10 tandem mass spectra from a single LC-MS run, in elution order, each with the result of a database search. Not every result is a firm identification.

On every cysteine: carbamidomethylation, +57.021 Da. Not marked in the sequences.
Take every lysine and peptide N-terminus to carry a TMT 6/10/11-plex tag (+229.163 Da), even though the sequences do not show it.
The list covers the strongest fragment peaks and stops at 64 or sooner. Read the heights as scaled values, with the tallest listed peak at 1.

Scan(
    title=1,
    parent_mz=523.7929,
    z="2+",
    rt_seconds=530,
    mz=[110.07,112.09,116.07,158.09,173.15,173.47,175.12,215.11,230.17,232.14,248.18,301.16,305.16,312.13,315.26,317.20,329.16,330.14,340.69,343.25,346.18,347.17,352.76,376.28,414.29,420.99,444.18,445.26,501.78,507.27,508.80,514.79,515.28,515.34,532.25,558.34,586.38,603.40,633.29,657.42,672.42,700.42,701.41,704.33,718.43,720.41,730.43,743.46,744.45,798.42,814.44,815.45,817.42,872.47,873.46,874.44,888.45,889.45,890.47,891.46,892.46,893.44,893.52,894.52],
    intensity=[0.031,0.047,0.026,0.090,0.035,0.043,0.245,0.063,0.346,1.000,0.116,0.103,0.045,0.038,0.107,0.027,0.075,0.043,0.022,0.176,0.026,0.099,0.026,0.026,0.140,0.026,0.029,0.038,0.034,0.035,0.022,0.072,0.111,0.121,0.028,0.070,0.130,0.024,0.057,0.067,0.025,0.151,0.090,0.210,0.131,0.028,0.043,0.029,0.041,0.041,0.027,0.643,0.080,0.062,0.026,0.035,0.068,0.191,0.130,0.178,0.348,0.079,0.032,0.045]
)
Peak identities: {"y2": 232.14, "b6": 815.45, "tag ion": 230.17, "y1": 175.12, "y7": 704.33, "b1": 343.25, "b5": 700.42, "b2": 414.29, "b4": 586.38, "b3": 515.34, "parent-NH3²⁺": 515.28, "a1": 315.26, "y3": 347.17, "y1-NH3": 158.09, "y3-H2O": 329.16, "parent-H2O²⁺": 514.79, "y2-NH3": 215.11, "b7": 872.47, "y6": 633.29, "immonium R-NH3": 112.09, "y3-NH3": 330.14, "b6-NH3": 798.42, "y4-NH3": 444.18, "y5": 532.25, "a5": 672.42}
Matches:
1) IATANN(deam)GR	very strong, 99%
Species: Chaetomium thermophilum | Precursor neutral mass: 1045.571 Da

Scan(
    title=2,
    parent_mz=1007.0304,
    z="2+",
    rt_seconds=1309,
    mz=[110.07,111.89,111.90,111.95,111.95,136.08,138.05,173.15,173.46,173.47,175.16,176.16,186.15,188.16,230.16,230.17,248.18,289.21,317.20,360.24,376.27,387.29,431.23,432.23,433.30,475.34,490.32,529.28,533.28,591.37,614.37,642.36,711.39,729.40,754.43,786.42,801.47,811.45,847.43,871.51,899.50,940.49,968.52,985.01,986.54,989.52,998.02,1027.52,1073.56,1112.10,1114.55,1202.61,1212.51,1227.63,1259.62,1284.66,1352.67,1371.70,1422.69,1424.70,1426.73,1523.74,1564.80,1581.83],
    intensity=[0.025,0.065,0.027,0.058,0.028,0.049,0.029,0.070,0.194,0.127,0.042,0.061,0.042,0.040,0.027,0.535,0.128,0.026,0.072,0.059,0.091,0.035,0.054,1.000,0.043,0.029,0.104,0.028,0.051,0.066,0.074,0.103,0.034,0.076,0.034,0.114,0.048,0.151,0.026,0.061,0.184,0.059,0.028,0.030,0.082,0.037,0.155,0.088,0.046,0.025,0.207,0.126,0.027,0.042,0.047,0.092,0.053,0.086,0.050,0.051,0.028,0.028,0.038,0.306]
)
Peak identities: none
Matches: unassigned
Precursor neutral mass: 2012.046 Da

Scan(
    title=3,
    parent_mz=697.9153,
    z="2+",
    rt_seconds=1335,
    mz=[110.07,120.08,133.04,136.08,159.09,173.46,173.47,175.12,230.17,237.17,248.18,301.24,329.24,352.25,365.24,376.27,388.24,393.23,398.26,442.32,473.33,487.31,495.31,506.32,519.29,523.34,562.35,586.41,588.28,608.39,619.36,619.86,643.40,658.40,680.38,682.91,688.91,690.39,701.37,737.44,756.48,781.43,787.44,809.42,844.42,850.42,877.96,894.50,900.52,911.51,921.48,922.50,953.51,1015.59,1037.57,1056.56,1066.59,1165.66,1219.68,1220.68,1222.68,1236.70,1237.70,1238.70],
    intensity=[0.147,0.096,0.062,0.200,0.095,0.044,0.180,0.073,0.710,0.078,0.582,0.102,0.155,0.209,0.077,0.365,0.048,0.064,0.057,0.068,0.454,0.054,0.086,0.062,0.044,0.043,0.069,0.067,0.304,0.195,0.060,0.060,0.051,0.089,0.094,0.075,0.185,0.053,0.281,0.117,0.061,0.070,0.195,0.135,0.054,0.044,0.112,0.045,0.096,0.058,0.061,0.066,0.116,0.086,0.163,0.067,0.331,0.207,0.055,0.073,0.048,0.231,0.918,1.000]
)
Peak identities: {"tag ion": 230.17, "y2": 473.33, "y1": 376.27, "y7": 1066.59, "parent-H2O²⁺": 688.91, "b1": 329.24, "b5": 809.42, "y4": 737.44, "y6": 953.51, "a1": 301.24, "b4": 658.40, "a5": 781.43, "b2": 442.32, "y3": 586.41, "b6": 922.50}
Matches:
1) VLSEELPK with a sodium ion in place of a proton (+21.982 Da) (unlocalised)	strong, 90%
Species: Chaetomium thermophilum | Precursor neutral mass: 1393.816 Da

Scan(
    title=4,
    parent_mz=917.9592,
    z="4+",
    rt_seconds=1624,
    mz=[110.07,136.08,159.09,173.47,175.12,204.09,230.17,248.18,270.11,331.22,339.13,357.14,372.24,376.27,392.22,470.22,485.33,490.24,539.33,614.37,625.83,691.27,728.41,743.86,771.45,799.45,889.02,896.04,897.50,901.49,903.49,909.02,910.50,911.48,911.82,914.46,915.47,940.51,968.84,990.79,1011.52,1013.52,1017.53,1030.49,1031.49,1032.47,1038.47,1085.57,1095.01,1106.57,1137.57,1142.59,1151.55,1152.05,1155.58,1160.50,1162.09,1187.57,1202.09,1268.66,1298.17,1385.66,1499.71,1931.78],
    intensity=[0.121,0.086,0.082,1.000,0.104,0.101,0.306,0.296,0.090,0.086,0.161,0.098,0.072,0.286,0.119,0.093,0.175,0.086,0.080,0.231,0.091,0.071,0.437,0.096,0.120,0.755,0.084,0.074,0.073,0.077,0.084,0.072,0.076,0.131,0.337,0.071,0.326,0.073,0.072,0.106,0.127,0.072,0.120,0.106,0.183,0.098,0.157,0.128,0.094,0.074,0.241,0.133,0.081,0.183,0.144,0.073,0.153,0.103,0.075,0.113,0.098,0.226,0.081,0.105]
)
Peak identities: {"b6": 799.45, "b5": 728.41, "tag ion": 230.17, "b10-H2O": 1137.57, "b4": 614.37, "y12": 1385.66, "y8": 1031.49, "y20²⁺ 13C": 1152.05, "b3": 485.33, "y18²⁺": 1038.47, "b10": 1155.58, "b20²⁺": 1142.59, "b19²⁺": 1085.57, "b8": 1011.52, "immonium H": 110.07, "a6": 771.45, "b11": 1268.66, "y1": 175.12, "y10": 1187.57, "int. PDGS": 357.14, "y19²⁺": 1095.01, "int. PDGSI": 470.22, "int. PDG": 270.11, "y3": 490.24, "immonium W": 159.09, "y20²⁺": 1151.55, "y13": 1499.71, "b16²⁺": 901.49, "b2": 372.24}
Matches:
1) AALENAPDGSIVLLHACAHNPTGVDPTLDQ(deam)WR	moderate, 65%
2) another sequence or form	very weak, 35%
Precursor neutral mass: 3667.808 Da

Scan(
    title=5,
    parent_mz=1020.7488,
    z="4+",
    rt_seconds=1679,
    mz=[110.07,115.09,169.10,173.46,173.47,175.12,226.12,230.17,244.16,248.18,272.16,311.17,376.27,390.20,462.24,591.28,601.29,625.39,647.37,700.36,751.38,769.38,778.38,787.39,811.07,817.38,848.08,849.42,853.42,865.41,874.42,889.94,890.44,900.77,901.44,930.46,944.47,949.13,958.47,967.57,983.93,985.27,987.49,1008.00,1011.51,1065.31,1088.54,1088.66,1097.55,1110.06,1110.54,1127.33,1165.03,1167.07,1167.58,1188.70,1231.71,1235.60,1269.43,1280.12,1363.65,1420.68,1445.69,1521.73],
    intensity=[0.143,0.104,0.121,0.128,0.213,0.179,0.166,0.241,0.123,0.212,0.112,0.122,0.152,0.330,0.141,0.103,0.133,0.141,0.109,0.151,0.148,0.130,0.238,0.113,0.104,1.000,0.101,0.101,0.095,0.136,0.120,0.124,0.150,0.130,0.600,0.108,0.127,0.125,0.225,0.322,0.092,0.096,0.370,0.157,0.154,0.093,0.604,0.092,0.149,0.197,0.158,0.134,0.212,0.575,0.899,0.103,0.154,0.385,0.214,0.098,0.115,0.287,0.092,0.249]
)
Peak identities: {"y6": 817.38, "b20²⁺ 13C": 1167.58, "y9": 1088.54, "b7": 901.44, "b20²⁺": 1167.07, "y10": 1235.60, "y8": 987.49, "b1": 390.20, "y12": 1420.68, "y13": 1521.73, "tag ion": 230.17, "b20³⁺": 778.38, "b16²⁺": 958.47, "b19²⁺": 1110.06, "y1": 175.12, "int. PQ": 226.12, "b17²⁺": 1008.00, "b5": 700.36, "b15²⁺ 13C": 890.44, "b9": 1097.55, "immonium H": 110.07, "y3": 462.24, "y15-NH3²⁺": 865.41, "b4": 601.29, "b6-H2O": 769.38, "b15²⁺": 889.94, "int. NPV": 311.17, "y11": 1363.65, "b6": 787.39, "int. TGL": 272.16, "y7": 930.46, "y4": 591.28, "b22³⁺": 853.42, "b12": 1445.69}
Matches:
1) CPGGVSNPVNFSHPVHVGFNPQTGQFTGLPEEWTR isolated at M+1	weak, 55%
2) CPGGVSNPVNFSHPVHVGFNPQ(deam)TGQFTGLPEEWTR	very weak, 20%
3) CPGGVSNPVNFSHPVHVGFN(deam)PQTGQFTGLPEEWTR	very weak, 15%
4) another sequence or form	very weak, 10%
Species: Chaetomium thermophilum | Precursor neutral mass: 4078.966 Da (M+1 peak)

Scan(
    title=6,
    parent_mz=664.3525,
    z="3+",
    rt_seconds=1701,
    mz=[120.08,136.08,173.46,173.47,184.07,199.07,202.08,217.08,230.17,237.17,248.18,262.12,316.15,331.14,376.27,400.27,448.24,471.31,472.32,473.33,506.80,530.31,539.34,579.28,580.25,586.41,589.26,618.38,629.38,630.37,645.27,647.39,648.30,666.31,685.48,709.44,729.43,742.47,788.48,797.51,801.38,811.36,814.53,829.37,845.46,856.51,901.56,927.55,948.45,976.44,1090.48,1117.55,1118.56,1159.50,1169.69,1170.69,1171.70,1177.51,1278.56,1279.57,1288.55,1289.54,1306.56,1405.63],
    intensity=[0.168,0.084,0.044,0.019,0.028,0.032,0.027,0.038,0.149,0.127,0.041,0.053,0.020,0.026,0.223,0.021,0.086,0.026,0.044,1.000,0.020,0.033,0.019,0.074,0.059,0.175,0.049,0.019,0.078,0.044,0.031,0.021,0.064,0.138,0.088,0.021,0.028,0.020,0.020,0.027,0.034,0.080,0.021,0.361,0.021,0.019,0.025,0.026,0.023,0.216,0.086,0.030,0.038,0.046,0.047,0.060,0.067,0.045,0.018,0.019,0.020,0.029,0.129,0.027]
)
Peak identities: {"y2": 473.33, "b4": 829.37, "y1": 376.27, "b5": 976.44, "y3": 586.41, "immonium F": 120.08, "tag ion": 230.17, "b3": 666.31, "b8": 1306.56, "y2²⁺": 237.17, "y4": 685.48, "b6": 1090.48, "b1": 448.24, "immonium Y": 136.08, "b4-H2O": 811.36, "b2": 579.28, "b3-H2O": 648.30, "int. FN": 262.12, "b7-H2O": 1159.50, "b7": 1177.51, "int. SE": 217.08, "a4": 801.38, "int. SE-H2O": 199.07, "b8-NH3": 1289.54, "int. NS-H2O": 184.07, "b9": 1405.63, "int. NS": 202.08, "y6": 901.56, "a5": 948.45, "y5": 814.53, "b8-H2O": 1288.55, "int. SEV": 316.15, "a8 13C": 1279.57, "a8": 1278.56}
Matches:
1) W(diox)MSYFNSEVLPK	strong, 90%
Species: Chaetomium thermophilum | Precursor neutral mass: 1990.036 Da

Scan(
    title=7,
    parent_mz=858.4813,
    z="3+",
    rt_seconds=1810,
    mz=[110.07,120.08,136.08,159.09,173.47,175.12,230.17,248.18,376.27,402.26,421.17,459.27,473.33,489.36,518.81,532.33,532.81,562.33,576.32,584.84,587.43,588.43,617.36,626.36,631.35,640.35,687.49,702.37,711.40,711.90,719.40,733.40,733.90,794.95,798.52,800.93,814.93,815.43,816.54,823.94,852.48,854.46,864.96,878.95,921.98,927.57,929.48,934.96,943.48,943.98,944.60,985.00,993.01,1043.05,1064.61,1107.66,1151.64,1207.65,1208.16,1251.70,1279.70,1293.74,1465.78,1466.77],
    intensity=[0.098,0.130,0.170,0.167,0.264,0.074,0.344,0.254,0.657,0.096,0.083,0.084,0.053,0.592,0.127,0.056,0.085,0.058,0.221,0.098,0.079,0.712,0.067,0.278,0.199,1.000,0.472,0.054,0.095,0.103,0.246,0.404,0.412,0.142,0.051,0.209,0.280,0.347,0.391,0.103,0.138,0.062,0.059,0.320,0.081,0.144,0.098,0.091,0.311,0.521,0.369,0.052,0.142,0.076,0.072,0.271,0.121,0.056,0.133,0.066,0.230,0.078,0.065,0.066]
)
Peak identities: {"b7²⁺": 640.35, "y3": 588.43, "y1": 376.27, "y2": 489.36, "b11²⁺ 13C": 943.98, "y4": 687.49, "b8²⁺ 13C": 733.90, "b8²⁺": 733.40, "y5": 816.54, "y6": 944.60, "b9²⁺ 13C": 815.43, "tag ion": 230.17, "b10²⁺": 878.95, "b11²⁺": 943.48, "b9²⁺": 814.93, "y7": 1107.66, "b7": 1279.70, "b6²⁺": 576.32, "b7-H2O²⁺": 631.35, "immonium Y": 136.08, "immonium W": 159.09, "y6-NH3": 927.57, "b12²⁺": 993.01, "parent-NH3³⁺": 852.48, "immonium F": 120.08, "b6": 1151.64, "y9²⁺ 13C": 711.90, "b3²⁺": 402.26, "y9²⁺": 711.40, "b11-NH3²⁺": 934.96, "b5²⁺": 532.81, "b4²⁺": 459.27, "int. YQE": 421.17, "b1": 587.43, "y8": 1293.74, "b5": 1064.61, "a7": 1251.70, "b8 13C": 1466.77, "b8": 1465.78, "y14-NH3²⁺": 985.00, "y5-H2O": 798.52}
Matches:
1) KSENFSQWYQEVVLK isolated at M+1	very strong, 99%
Species: Chaetomium thermophilum | Precursor neutral mass: 2572.422 Da (M+1 peak)

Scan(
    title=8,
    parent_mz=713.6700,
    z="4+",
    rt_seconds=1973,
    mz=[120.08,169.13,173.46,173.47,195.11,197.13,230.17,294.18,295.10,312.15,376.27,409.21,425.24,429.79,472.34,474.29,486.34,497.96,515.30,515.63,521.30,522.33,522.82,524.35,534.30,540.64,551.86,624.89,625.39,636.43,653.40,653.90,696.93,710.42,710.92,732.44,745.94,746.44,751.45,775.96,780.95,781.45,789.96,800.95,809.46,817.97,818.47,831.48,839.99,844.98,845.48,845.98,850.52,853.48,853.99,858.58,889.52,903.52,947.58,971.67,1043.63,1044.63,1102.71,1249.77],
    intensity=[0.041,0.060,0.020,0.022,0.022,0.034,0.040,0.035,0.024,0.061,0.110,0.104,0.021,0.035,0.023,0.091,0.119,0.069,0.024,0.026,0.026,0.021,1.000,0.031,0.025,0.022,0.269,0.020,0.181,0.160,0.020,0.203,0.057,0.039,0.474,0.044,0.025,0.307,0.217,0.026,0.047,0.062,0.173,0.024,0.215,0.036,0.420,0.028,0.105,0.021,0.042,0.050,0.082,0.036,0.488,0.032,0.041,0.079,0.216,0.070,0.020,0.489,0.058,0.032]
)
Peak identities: {"y7²⁺": 522.82, "y7": 1044.63, "b13²⁺": 853.99, "b9²⁺": 710.92, "b12²⁺": 818.47, "b10²⁺": 746.44, "b6²⁺": 551.86, "y4": 751.45, "y6": 947.58, "b12-H2O²⁺": 809.46, "b8²⁺": 653.90, "b7²⁺": 625.39, "b11²⁺": 789.96, "y3": 636.43, "b5²⁺": 486.34, "y1": 376.27, "int. PPVD": 409.21, "y6²⁺": 474.29, "y5": 850.52, "b14²⁺": 903.52, "b5": 971.67, "b11-NH3²⁺": 781.45, "int. PVD": 312.15, "int. VP-CO": 169.13, "b6": 1102.71, "b13-NH3²⁺ 13C": 845.98, "b11-H2O²⁺": 780.95, "b13-NH3²⁺": 845.48, "immonium F": 120.08, "tag ion": 230.17, "b4²⁺": 429.79, "int. VPP": 294.18, "int. VP": 197.13, "b7": 1249.77, "b4": 858.58, "y14²⁺": 800.95, "int. PP": 195.11, "b13-H2O²⁺": 844.98, "int. PVDL": 425.24}
Matches:
1) KGTLIMFGNASGAVPPVDLFK isolated at M+2	very strong, 99%
Species: Chaetomium thermophilum | Precursor neutral mass: 2850.651 Da (M+2 peak)

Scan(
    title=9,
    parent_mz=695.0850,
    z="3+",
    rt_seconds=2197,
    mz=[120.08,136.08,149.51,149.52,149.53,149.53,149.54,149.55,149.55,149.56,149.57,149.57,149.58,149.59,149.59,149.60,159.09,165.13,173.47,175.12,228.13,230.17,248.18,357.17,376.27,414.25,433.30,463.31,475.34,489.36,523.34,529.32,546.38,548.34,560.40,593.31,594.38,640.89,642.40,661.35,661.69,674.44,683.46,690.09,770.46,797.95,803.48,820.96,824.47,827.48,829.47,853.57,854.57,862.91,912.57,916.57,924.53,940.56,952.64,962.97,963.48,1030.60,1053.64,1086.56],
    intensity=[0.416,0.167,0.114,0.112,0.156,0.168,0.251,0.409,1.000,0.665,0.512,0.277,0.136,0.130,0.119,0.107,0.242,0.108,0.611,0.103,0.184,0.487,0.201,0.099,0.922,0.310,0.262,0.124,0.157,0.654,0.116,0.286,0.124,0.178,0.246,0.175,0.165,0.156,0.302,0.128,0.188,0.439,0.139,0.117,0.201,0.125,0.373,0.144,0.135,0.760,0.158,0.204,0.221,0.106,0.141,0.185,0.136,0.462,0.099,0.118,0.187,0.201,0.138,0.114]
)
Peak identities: {"y1": 376.27, "b6": 827.48, "y2": 489.36, "tag ion": 230.17, "b7": 940.56, "y4": 674.44, "y5": 803.48, "b4": 642.40, "b3": 529.32, "y3": 560.40, "b5": 770.46, "y7": 1030.60, "y6": 916.57, "a7": 912.57, "b8": 1053.64, "int. NLQ(deam)": 357.17}
Matches:
1) EAVIQGIINLQ(deam)NALK	very strong, 98%
Species: Chaetomium thermophilum | Precursor neutral mass: 2082.233 Da

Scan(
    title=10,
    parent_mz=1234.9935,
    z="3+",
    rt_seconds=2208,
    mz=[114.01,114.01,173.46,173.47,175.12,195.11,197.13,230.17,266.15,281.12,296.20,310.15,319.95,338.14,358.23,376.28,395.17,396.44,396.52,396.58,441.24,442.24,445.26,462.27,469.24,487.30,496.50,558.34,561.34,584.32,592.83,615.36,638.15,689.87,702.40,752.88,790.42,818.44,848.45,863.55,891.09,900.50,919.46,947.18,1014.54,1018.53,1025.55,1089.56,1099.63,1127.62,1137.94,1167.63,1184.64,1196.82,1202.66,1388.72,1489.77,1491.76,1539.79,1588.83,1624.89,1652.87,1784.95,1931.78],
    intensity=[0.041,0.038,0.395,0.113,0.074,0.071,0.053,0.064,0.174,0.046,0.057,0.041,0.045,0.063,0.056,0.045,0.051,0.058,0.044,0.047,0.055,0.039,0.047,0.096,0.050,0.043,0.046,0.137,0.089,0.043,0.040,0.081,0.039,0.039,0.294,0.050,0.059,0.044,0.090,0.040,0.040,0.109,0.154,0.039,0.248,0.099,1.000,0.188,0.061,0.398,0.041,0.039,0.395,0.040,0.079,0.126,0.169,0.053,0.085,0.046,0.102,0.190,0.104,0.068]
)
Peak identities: {"y20²⁺": 1025.55, "b9": 1127.62, "b10": 1184.64, "b5": 702.40, "b8": 1014.54, "b16": 1652.87, "y10": 1089.56, "int. PPA": 266.15, "y14": 1489.77, "y8": 919.46, "b3": 558.34, "y13": 1388.72, "b7": 900.50, "y17": 1784.95, "a16": 1624.89, "y9": 1018.53, "int. PPAPV": 462.27, "int. PPAPVV": 561.34, "b15": 1539.79, "b4": 615.36, "y11": 1202.66, "y1": 175.12, "int. PP": 195.11, "tag ion": 230.17, "a9": 1099.63, "y7": 790.42, "int. PVV": 296.20, "b1": 358.23, "int. PV": 197.13, "int. PGGSGL": 469.24, "b2": 445.26, "y15": 1588.83, "y4": 487.30, "y11-H2O²⁺": 592.83}
Matches:
1) QSLGSPTNLGPGGSGLPPAPVVTGEIAVETMAQALR isolated at M+1	very strong, 99%
Species: Chaetomium thermophilum | Precursor neutral mass: 3701.959 Da (M+1 peak)

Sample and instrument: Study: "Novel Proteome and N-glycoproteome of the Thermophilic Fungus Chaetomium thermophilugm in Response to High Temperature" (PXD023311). The sample material stems from Thermochaetoides thermophila. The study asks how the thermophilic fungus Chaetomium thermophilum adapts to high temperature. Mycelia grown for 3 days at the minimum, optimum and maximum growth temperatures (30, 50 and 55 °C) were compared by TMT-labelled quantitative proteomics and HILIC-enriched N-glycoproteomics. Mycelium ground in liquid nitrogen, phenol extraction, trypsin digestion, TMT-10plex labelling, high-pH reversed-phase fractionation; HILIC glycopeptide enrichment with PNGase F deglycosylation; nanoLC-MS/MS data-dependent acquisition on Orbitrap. Conditions of this sample: strain: CGMCC 3.17990; material: mycelium; medium: CCM medium; time: 3 days growth; temperature: 30, 50 and 55 °C mixed in one TMT set; fraction: 15. Protease for the digest: trypsin. Spectra were acquired by HCD fragmentation; the instrument was Q Exactive Plus.